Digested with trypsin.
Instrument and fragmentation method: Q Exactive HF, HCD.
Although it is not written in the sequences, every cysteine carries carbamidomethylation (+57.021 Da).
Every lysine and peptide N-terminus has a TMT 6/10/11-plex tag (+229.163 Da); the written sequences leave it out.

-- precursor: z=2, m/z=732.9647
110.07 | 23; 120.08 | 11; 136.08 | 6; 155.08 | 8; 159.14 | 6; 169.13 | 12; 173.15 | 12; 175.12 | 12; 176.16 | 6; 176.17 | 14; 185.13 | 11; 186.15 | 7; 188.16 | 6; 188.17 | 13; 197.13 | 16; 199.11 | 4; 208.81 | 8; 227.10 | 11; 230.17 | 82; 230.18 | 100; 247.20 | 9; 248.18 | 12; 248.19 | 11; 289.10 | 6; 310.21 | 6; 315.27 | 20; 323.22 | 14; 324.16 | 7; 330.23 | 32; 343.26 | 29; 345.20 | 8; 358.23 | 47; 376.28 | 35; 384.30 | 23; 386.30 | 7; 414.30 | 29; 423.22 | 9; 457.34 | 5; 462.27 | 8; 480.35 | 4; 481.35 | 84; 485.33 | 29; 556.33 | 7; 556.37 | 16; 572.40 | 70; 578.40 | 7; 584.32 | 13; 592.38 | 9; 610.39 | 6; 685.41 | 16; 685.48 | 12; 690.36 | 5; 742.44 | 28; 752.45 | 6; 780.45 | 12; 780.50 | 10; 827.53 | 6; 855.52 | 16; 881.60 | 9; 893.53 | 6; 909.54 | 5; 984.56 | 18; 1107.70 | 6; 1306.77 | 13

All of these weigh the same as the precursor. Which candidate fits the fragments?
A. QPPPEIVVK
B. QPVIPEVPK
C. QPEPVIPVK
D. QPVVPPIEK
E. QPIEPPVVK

Selected: C, QPEPVIPVK. Matched b and y ions stand at 3 for A, 5 for B, 9 for C, 3 for D and 3 for E.

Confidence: 0.99
Explained peaks: cleaved tag = 230.17, PVI internal = 310.21, PEP internal = 324.16, a1 = 330.23, b1 = 358.23, y1 = 376.28, PEPV internal = 423.22, a3 = 556.33, y3 = 572.40, b3 = 584.32, y4 = 685.48, a5 = 752.45, b5 = 780.45, y6 = 881.60, b6 = 893.53, y8 = 1107.70